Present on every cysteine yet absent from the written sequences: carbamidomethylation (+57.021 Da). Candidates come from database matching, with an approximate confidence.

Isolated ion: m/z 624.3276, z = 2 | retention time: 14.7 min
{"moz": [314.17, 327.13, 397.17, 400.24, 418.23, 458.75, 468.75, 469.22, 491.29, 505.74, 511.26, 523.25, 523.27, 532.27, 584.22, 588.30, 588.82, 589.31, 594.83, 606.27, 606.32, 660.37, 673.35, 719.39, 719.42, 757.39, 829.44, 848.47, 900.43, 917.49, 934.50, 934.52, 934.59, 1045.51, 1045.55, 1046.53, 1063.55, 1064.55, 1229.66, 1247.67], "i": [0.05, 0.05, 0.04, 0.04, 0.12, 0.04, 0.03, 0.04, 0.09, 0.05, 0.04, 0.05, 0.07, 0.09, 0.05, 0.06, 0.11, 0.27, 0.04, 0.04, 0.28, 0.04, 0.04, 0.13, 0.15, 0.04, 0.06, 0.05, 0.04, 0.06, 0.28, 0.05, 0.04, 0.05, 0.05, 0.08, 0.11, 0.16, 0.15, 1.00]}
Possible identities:
1. ALESQIDDKTK: confident
Mods: none
Formula: C52H90N14O21
Calculated monoisotopic mass: 1246.6405 Da
Error: +0.1 ppm
Matched intensity: 52%
Neutral mass: 1246.641 Da
Order not fixed by the main ion series: S4-I6, D8-K11
Assignments: y8-H2O++ = 458.75; y4 = 491.29; b5-H2O = 511.26; y9-H2O++ = 523.27; y9++ = 532.27; y5-H2O = 588.30; y10++ = 588.82; y5 = 606.32; b7 = 757.39; y8 = 934.50; y9 = 1063.55; prec = 1247.67

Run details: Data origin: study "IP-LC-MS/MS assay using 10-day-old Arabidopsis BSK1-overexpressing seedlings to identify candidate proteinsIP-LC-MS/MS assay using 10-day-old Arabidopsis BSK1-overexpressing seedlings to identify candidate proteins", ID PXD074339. The sample is from Arabidopsis thaliana. The study seeks proteins that interact with the kinase BSK1 in Arabidopsis. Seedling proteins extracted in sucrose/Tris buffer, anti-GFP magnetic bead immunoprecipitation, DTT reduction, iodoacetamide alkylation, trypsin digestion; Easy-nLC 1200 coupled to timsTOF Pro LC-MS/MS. Digestion was done with trypsin. How were the spectra acquired? On timsTOF Pro, using CID.